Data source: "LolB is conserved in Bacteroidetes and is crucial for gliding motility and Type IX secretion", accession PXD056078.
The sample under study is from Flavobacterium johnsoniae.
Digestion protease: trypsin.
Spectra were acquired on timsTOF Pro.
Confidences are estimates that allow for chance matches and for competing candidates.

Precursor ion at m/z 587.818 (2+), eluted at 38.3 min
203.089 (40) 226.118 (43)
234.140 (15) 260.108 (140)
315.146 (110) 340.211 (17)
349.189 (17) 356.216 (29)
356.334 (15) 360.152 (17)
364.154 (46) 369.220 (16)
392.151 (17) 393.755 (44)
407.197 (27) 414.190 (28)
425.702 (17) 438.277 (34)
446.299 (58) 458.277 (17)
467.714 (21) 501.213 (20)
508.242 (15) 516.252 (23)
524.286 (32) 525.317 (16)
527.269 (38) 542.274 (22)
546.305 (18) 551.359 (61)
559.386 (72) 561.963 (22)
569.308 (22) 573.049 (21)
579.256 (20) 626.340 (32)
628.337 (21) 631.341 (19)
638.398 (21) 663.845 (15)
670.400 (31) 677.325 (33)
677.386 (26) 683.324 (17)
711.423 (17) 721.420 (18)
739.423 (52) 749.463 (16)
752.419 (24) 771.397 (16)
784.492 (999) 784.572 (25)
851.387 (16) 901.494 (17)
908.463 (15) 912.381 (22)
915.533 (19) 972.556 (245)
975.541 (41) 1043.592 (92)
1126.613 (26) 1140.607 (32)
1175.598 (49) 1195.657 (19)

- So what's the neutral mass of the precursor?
  A neutral mass of 1173.621 Da follows from (m/z − 1.00728) × 2.

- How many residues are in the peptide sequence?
  The peptide is 11 residues long.

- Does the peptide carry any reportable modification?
  No, none.

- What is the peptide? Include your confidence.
  MAGMPQLVISK
Probability correct: 0.99

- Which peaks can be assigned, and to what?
  PQ internal at 226.118; b3 at 260.108; y4 at 446.299; y8^2 at 458.277; PQLVI internal at 551.359; y5 at 559.386; y7 at 784.492; y8 at 915.533; y9 at 972.556; y10 at 1043.592

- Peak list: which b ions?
  b3.

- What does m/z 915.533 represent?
  The annotation at m/z 915.533 is y8, which stands for the last 8 residues (MPQLVISK), charge 1+.

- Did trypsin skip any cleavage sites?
  Zero missed sites.

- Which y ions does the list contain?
  y4, y5, y7, y8, y9 and y10.